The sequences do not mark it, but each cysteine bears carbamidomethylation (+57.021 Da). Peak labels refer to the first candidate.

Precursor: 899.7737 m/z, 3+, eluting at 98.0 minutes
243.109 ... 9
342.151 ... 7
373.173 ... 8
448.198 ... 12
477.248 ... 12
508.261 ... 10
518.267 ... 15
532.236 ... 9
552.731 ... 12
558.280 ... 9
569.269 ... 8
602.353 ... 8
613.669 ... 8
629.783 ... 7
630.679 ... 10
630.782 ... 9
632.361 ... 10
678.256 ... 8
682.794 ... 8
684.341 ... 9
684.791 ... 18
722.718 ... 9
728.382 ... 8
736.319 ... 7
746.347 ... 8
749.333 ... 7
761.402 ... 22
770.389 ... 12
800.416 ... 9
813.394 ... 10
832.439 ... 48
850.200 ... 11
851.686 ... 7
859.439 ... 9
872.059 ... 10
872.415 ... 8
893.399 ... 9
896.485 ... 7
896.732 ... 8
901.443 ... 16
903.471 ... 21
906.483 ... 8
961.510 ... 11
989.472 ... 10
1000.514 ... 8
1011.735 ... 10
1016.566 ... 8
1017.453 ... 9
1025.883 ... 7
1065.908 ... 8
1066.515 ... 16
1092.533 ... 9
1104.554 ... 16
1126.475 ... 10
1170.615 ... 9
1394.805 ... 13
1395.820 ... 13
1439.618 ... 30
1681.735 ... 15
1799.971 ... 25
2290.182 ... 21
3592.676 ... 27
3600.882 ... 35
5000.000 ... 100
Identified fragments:
| m/z | ion |
|---|---|
| 632.36 | y6+ |
| 761.40 | y7+ |
| 832.44 | y8+ |
| 903.47 | y9+ |
| 1016.57 | y10+ |
| 1126.48 | b11+ |
| 1439.62 | b14+ |
| 1681.74 | b16+ |
Possible sequences:
1. VDVSYGGEDGFNQAIELAAETLGDVK	0.90
Molecular formula: C117H181N29O44; Mass error: +6.5 ppm; Bonds covered: 7 of 25

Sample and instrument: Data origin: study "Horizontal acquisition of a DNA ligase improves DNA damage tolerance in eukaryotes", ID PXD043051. Sample origin: Adineta vaga. enzyme=trypsin. The measurements were made on timsTOF Pro.